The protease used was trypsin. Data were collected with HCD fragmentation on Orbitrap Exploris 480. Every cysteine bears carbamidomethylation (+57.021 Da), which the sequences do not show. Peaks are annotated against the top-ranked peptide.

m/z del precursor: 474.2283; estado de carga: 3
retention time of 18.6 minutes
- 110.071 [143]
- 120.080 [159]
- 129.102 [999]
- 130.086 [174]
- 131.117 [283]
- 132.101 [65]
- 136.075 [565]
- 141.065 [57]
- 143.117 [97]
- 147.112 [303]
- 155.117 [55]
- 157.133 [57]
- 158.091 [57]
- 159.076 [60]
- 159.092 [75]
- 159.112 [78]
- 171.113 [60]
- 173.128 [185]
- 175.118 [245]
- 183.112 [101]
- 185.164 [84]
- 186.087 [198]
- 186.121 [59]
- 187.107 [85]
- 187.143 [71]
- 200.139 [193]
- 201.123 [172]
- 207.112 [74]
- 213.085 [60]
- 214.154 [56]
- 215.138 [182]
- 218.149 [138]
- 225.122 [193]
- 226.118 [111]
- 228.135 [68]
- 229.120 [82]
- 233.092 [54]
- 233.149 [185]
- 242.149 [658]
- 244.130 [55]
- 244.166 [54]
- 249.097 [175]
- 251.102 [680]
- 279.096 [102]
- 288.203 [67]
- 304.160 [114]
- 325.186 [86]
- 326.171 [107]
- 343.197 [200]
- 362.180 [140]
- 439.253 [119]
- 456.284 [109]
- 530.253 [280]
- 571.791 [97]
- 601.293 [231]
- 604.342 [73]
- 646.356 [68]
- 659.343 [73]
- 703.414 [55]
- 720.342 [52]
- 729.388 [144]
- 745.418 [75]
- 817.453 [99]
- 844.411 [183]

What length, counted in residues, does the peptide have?
12 amino acid residues.

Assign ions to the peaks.
175.118 [y1]; 304.160 [y2]; 530.253 [y4]; 601.293 [y5]; 729.388 [y6]; 844.411 [y7]; 571.791 [y10^2]; 279.096 [b2]; 158.091 [y1-NH3]; 251.102 [a2]; 136.075 [immonium Y]

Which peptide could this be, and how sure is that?
DYANIDKAPEER
Chance of being right: 0.99
Not ruled out: none